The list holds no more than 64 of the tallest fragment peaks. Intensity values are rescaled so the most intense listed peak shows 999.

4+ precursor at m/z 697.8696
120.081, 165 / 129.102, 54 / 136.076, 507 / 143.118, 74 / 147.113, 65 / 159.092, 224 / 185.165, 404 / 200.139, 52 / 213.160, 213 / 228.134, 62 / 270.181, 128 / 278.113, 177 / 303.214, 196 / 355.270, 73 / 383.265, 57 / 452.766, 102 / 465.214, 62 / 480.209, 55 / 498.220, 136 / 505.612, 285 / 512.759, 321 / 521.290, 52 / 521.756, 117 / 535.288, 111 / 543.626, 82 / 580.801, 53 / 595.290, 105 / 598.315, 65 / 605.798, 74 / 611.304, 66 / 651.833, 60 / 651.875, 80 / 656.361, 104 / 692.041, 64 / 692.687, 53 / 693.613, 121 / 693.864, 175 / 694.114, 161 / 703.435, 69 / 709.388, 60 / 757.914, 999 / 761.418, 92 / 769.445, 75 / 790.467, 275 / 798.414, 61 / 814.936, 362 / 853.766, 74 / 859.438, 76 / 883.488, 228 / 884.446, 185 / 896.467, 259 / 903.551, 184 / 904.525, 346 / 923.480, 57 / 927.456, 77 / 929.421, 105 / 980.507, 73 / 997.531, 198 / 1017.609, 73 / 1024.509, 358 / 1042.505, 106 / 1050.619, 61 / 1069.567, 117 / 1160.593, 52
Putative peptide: VIGISDANGGLYNPDGLDIPYLLDKR (toss-up, 50%) / VIGISDANGGLYNPDGIDIPYLLDKR (toss-up, 50%)
The I/L forms fit the peaks equally well.
Fragment annotation for the leading candidate:
y2: 303.214
y7: 904.525
y7^2+: 452.766
y8: 1017.609
y11^2+: 651.875
y12^2+: 709.388
y13^2+: 757.914
y13^3+: 505.612
y14^2+: 814.936
y14^3+: 543.626
y15^2+: 896.467
y24^3+: 859.438
b2: 213.160
b3: 270.181
b4: 383.265
b7: 656.361
b10: 884.446
b11: 997.531
b12: 1160.593
b11-17: 980.507
a2: 185.165
a4: 355.270
precursor-17^4+: 693.613
int GGL: 228.134
int YN: 278.113
int PDGLD: 498.220
int PDGLDI: 611.304
imm(Y): 136.076
precursor-17^4+ isotope: 693.864
precursor-17^4+ 2nd isotope: 694.114

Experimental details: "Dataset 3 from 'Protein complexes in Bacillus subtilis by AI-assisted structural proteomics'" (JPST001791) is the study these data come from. The sample originates from Bacillus subtilis subsp. subtilis str. 168. In-cell crosslinking mass spectrometry with the cleavable crosslinker DSSO was used to map protein-protein interactions in Bacillus subtilis. For this dataset the soluble proteome of crosslinked cells was separated by protein size exclusion chromatography into pools, each digested, with crosslinked peptides enriched and fractionated by cation exchange and peptide size exclusion chromatography before LC-MS; results were used to validate AlphaFold-Multimer models. Protease for the digest: trypsin. Spectra were acquired on Orbitrap Fusion Lumos.